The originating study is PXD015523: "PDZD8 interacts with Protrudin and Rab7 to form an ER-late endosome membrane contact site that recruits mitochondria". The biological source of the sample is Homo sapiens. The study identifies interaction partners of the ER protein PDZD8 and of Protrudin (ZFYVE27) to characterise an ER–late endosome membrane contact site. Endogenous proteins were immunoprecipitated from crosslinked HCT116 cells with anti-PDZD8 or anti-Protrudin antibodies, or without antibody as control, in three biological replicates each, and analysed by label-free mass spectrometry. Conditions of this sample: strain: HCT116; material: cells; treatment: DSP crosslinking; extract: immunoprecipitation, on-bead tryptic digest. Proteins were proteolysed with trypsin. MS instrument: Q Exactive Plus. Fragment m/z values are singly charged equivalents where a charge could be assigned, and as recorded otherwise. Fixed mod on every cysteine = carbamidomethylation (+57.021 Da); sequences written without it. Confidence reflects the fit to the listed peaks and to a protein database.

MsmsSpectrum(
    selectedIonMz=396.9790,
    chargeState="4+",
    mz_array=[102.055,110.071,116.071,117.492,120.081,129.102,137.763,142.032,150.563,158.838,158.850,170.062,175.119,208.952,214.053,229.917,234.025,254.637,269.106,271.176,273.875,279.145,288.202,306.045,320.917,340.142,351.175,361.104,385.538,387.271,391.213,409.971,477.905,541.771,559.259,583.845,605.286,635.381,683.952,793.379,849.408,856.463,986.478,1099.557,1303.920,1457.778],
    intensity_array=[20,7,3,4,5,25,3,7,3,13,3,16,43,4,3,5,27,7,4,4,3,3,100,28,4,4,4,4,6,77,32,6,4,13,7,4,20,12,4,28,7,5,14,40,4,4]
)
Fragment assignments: 175.12 y1, 288.20 y2, 387.27 y3, 856.46 b7, 1099.56 b9, 271.18 y2-NH3, 541.77 b9-NH3 2+, 102.06 imm. E
Hits:
#1 KLKDLEEENVVLR, probability 0.90
Elemental formula: C69H121N19O23 | Bond coverage: 5 of 12 | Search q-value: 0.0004 | Protein match: Trafficking kinesin-binding protein 1 (TRAK1, Q9UPV9) | Location: 216-228 | Organism: Homo sapiens